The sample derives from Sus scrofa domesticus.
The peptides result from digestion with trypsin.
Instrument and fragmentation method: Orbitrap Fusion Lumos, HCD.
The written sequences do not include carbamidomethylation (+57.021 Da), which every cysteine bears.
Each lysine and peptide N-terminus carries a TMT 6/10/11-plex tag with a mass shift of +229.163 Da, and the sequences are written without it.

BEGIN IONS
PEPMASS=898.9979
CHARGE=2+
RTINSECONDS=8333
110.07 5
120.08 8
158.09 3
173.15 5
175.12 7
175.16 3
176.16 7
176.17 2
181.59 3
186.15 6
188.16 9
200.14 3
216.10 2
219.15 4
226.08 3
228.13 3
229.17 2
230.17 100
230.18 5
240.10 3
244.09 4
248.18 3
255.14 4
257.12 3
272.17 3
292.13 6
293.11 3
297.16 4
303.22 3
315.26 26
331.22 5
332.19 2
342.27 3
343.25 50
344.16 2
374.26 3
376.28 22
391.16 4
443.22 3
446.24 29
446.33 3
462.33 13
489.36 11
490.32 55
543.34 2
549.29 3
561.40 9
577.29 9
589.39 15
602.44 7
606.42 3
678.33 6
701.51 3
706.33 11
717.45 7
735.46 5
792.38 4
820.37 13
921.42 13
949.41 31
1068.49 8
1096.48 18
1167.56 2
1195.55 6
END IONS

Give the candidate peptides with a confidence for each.
TDMENEFVIIK
Confidence in the match: almost certain, 99%

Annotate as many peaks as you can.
{"230.17": "cleaved tag", "949.41": "b6", "446.24": "b2", "376.28": "y1", "1096.48": "b7", "921.42": "a6", "820.37": "b5", "489.36": "y2", "706.33": "b4", "577.29": "b3", "1068.49": "a7", "120.08": "immonium F", "602.44": "y3", "1195.55": "b8", "678.33": "a4", "331.22": "b1", "792.38": "a5", "391.16": "int NEF", "701.51": "y4", "549.29": "a3", "303.22": "a1", "1167.56": "a8"}

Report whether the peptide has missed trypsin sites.
No missed sites.